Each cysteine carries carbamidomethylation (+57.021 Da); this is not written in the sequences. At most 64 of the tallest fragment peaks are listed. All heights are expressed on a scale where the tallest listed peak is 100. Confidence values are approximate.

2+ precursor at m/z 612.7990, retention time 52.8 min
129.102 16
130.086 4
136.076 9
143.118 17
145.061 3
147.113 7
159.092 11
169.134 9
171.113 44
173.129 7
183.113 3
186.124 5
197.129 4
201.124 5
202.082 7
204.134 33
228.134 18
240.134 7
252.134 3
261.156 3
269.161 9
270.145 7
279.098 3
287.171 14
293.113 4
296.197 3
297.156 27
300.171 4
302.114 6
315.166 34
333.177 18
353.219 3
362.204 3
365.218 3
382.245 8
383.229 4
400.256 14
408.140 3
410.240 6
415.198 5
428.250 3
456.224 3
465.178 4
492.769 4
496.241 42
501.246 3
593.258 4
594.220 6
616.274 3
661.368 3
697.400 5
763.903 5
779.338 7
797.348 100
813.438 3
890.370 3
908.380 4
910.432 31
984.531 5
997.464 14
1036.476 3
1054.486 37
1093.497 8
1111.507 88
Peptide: LGGSLWDYEGK
Confidence: 99%
Modified residues: none
Precursor error: +1.0 ppm
Matched intensity: 86%
From protein: FeS oxidoreductase (SMUL_2100, A0AA86AM59)
Organism: Sulfurospirillum multivorans
Measured neutral mass: 1223.583 Da
Order not shown by the fragments: W6-D7
Peak identities:
129.102 16 y(1)-H2O
130.086 4 y(1)-NH3
136.076 9 imm. Y
143.118 17 a(2)
145.061 3 int. GS
147.113 7 y(1)
159.092 11 imm. W
169.134 9 unknown
171.113 44 b(2)
173.129 7 int. SL-CO
183.113 3 int. SL-H2O
186.124 5 y(2)-H2O
197.129 4 unknown
201.124 5 int. SL
202.082 7 int. GGS
204.134 33 y(2)
228.134 18 b(3)
240.134 7 unknown
252.134 3 unknown
261.156 3 unknown
269.161 9 unknown
270.145 7 unknown
279.098 3 int. DY
287.171 14 a(4)
293.113 4 int. YE
296.197 3 unknown
297.156 27 b(4)-H2O
300.171 4 int. LW
302.114 6 int. WD
315.166 34 b(4)
333.177 18 y(3)
353.219 3 unknown
362.204 3 unknown
365.218 3 unknown
382.245 8 unknown
383.229 4 unknown
400.256 14 a(5)
408.140 3 int. DYE
410.240 6 b(5)-H2O
415.198 5 int. LWD
428.250 3 b(5)
456.224 3 unknown
465.178 4 int. WDY
492.769 4 unknown
496.241 42 y(4)
501.246 3 unknown
593.258 4 y(5)-H2O
594.220 6 int. WDYE
616.274 3 unknown
661.368 3 unknown
697.400 5 unknown
763.903 5 unknown
779.338 7 y(6)-H2O
797.348 100 y(6)
813.438 3 unknown
890.370 3 unknown
908.380 4 unknown
910.432 31 y(7)
984.531 5 unknown
997.464 14 y(8)
1036.476 3 y(9)-H2O
1054.486 37 y(9)
1093.497 8 y(10)-H2O
1111.507 88 y(10)

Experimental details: Species in the dataset: Sulfurospirillum multivorans and Sulfurospirillum cavolei NBRC 109482. Digestion was done with trypsin. Fragmentation by HCD; spectra measured on Orbitrap Fusion.